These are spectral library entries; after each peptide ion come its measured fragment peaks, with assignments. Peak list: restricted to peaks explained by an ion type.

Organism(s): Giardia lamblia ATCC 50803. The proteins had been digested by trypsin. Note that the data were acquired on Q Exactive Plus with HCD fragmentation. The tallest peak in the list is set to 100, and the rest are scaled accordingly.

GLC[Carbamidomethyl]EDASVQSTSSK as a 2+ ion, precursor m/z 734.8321
129.10 25 (y1-H2O) | 130.09 3 (y1-NH3) | 133.04 100 (imm. C(cam)) | 143.12 41 (a2) | 147.11 18 (y1)
159.08 6 (int. AS) | 171.11 20 (b2) | 234.15 11 (y2) | 262.09 19 (int. C[Carbamidomethyl]E-CO) | 290.08 36 (int. C[Carbamidomethyl]E)
303.15 5 (a3) | 321.18 21 (y3) | 331.14 30 (b3) | 405.11 36 (int. C[Carbamidomethyl]ED) | 422.22 15 (y4)
476.15 7 (int. C[Carbamidomethyl]EDA) | 509.26 36 (y5) | 557.21 3 (b5-H2O) | 575.21 3 (b5) | 619.30 3 (y6-H2O)
620.29 14 (y6-NH3) | 637.32 32 (y6) | 640.77 10 (y12-H2O 2+) | 649.78 13 (y12 2+) | 823.42 55 (y8)
894.45 37 (y9) | 1009.48 59 (y10) | 1120.52 9 (y11-H2O) | 1138.52 38 (y11) | 1298.55 15 (y12)
Estimated probability: 0.99

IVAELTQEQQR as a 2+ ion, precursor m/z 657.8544
101.07 24 (imm. Q) | 102.06 37 (imm. E) | 175.12 36 (y1) | 185.16 100 (a2) | 213.16 59 (b2)
284.20 16 (b3) | 688.34 19 (y5) | 789.39 46 (y6) | 902.47 29 (y7) | 1031.52 21 (y8)
1102.55 68 (y9)
Estimated probability: 0.99